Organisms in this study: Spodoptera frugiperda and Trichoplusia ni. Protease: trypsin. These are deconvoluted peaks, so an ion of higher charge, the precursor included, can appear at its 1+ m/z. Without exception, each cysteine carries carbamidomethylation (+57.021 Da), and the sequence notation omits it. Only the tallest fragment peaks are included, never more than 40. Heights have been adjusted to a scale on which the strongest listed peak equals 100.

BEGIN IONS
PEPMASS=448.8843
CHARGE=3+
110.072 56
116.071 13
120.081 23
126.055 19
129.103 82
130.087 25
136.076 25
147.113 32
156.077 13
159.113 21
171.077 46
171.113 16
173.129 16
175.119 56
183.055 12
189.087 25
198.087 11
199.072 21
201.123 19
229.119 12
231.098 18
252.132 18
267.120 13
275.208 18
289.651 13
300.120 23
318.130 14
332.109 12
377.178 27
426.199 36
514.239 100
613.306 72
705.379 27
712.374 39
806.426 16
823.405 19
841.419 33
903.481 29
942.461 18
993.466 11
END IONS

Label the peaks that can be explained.
imm(H) 110.07
y1+ 175.12
a2+ 189.09
b2-H2O+ 199.07
int. EV-CO 201.12
int. EV 229.12
int. TE 231.10
int. STE-H2O 300.12
int. STE 318.13
y3+ 377.18
y4+ 514.24
y5+ 613.31
y6+ 712.37
y7-H2O+ 823.41
y7+ 841.42
y8+ 942.46

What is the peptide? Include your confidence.
ESVSTEVVHSDR (prob. 99%)

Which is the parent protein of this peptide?
Sphingosine-1-phosphate phosphatase 1 (LOC118265281, A0A9R0EH36, Spodoptera frugiperda), residues 36 to 47; it is shared, with other genes numbering 1.

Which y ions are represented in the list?
y1, y3, y4, y5, y6, y7 and y8.